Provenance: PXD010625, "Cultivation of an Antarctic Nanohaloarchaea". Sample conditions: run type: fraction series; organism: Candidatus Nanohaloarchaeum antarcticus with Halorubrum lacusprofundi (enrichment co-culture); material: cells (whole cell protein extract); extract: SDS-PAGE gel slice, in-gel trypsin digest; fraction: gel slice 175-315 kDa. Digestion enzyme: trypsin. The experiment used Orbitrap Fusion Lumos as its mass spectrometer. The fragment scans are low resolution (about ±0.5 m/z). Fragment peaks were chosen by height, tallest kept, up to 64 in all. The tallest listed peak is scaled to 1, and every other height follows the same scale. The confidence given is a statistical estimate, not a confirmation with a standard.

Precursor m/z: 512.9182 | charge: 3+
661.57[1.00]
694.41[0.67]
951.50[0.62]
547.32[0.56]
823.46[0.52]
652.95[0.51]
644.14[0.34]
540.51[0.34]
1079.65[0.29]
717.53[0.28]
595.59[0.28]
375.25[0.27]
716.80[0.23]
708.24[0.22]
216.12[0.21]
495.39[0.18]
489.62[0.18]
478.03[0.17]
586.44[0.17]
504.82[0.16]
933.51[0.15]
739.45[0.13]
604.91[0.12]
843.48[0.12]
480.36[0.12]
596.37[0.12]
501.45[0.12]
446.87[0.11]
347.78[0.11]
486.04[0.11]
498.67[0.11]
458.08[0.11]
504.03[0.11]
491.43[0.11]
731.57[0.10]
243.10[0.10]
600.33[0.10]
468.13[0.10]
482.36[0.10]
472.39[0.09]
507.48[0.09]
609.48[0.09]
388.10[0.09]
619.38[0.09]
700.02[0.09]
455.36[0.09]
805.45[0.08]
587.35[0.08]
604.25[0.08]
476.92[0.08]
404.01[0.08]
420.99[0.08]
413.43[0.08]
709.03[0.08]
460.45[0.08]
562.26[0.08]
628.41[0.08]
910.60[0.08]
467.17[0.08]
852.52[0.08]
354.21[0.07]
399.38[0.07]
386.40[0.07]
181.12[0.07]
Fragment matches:
  375.25 y3 +SIR
  547.32 y4 +D[+57.0215]
  694.41 y5 +F
  347.78 y5^2
  823.46 y6 +E
  951.50 y7 +Q
  1079.65 y8 +K
  540.51 y8^2
  604.25 y9^2 +Q
  661.57 y10^2 +N
  216.12 b2 +SQ
  586.44 b5 +NQK
  843.48 b7 +QE
  805.45 y6-H2O
  933.51 y7-H2O
  413.43 b7-H2O^2
  587.35 b5 M+1
Proposed sequence: SQNQKQEFD[+57.0215]SIR
Posterior probability: 0.75
Precursor neutral mass: 1535.733 Da